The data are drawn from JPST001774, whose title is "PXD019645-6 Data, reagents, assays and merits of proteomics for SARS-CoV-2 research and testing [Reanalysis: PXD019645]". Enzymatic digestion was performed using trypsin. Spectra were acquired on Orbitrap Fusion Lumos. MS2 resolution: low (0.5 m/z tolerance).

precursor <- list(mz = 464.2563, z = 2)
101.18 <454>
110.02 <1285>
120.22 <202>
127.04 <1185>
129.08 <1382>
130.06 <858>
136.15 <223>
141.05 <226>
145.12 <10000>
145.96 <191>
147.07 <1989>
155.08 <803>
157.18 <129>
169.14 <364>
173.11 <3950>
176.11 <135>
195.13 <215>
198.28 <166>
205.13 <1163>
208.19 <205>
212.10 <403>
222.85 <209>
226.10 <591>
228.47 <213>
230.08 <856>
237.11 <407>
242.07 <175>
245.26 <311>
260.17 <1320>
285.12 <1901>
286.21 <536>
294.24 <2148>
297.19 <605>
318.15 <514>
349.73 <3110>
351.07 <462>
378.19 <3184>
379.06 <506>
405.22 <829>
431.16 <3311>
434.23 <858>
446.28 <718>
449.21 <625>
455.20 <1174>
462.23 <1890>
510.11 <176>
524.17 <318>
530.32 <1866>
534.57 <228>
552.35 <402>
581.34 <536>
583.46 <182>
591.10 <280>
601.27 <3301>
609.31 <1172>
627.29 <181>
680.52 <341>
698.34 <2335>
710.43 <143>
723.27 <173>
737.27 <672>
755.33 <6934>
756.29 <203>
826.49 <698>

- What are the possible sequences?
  {"TAGPAVHFK": "high, 99%"}

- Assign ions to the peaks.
  147.07 -> y1, 294.24 -> y2, 431.16 -> y3, 530.32 -> y4, 601.27 -> y5, 698.34 -> y6, 349.73 -> y6++, 755.33 -> y7, 378.19 -> y7++, 826.49 -> y8, 173.11 -> b2, 230.08 -> b3, 129.08 -> y1-H2O, 155.08 -> b2-H2O, 212.10 -> b3-H2O, 145.12 -> a2, 455.20 -> p-H2O++, 110.02 -> H immonium, 756.29 -> y7 iso1

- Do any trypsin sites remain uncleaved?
  There are none.